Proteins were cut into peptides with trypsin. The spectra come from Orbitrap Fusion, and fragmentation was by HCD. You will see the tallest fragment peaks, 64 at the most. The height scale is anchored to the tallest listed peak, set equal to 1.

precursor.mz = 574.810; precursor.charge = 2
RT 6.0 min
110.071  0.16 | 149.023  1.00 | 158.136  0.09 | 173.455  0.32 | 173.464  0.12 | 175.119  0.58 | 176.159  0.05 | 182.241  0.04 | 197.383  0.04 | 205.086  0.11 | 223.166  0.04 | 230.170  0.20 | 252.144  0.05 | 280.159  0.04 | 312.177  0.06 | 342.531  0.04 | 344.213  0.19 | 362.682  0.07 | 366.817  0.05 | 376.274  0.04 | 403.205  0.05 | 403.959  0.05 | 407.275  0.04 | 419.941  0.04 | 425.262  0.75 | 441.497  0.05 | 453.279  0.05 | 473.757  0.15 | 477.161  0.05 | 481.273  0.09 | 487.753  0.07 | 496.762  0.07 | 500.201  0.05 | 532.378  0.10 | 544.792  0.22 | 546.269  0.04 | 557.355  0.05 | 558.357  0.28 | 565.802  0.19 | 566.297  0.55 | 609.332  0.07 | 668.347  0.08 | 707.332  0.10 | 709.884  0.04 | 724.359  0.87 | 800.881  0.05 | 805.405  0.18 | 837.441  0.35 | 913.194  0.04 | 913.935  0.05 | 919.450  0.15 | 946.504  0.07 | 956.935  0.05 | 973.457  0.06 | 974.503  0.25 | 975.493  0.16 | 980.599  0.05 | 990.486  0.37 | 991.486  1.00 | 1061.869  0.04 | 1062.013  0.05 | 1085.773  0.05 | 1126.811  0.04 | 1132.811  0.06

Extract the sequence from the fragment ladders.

Precursor neutral mass is 1147.605 Da (m/z 574.810, charge state 2+).

From a start of water plus a proton (19.018), the y ions read from the C-terminal end:
y1 175.119: +156.101 = R
y2 312.177: +137.058 = H
y3 425.262: +113.085 = L/I
y5 668.347: +243.085 = a gap (could be D + Q, or E + N, or G + W, in either order)
y6 805.405: +137.058 = H
Last y ion to MH+: 343.21 = N with the terminal +229.16

b ions: N-terminus first, starting mass one proton (1.007):
b1 344.213: +343.206 = N with the terminal +229.16
b2 481.273: +137.060 = H
b3 609.332: +128.059 = Q
b4 724.359: +115.027 = D
b5 837.441: +113.082 = L/I
b6 974.503: +137.062 = H
From the last b ion to the whole peptide (MH+ - H2O): 156.10 = R

Result: (tmt)-NHQDLHR, 1147.605 Da (calculated). The masses do not tell L from I, so that choice is not read from the ladders.

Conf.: near certain, 99%
Labelled peaks:
| m/z | ion |
|---|---|
| 724.359 | b4 |
| 425.262 | y3 |
| 175.119 | y1 |
| 566.297 | p-NH3(2+) |
| 837.441 | b5 |
| 974.503 | b6 |
| 230.170 | tag ion |
| 565.802 | p-H2O(2+) |
| 344.213 | b1 |
| 805.405 | y6 |
| 110.071 | immonium H |
| 707.332 | b4-NH3 |
| 481.273 | b2 |
| 668.347 | y5 |
| 946.504 | a6 |
| 362.682 | b4(2+) |
| 487.753 | b6(2+) |
| 609.332 | b3 |
| 312.177 | y2 |
| 453.279 | a2 |
| 403.205 | y6(2+) |